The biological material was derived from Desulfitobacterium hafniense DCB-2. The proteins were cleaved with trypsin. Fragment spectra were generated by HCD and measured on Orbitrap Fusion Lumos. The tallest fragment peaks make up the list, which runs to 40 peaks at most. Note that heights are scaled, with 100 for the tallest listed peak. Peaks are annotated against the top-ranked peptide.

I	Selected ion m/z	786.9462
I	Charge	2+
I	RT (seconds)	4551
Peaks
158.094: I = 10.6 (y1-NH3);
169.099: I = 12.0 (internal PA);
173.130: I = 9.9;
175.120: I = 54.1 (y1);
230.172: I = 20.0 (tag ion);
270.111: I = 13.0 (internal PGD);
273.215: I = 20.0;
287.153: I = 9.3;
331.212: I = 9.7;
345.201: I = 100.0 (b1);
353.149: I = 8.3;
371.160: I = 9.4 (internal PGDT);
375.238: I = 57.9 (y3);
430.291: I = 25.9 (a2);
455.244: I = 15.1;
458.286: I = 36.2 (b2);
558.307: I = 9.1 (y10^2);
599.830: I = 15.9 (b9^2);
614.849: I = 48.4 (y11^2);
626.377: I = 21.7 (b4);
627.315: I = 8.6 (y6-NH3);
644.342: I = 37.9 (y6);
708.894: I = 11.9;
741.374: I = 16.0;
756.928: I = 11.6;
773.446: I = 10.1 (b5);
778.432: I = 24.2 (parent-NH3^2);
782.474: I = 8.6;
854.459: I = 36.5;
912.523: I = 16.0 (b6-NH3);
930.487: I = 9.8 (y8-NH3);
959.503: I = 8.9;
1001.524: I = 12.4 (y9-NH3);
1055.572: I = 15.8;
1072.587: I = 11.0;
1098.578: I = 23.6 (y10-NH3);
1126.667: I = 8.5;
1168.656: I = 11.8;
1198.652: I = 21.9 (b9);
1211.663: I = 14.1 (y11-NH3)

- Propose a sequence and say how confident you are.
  {"[+229.1629]-DLPAFRPGDTVR": "99%"}

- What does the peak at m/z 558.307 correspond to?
  Assignment for m/z 558.307: y10^2, i.e. the last 10 residues (PAFRPGDTVR), charge 2+.

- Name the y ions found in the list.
  y1, y3, y6, y10 and y11.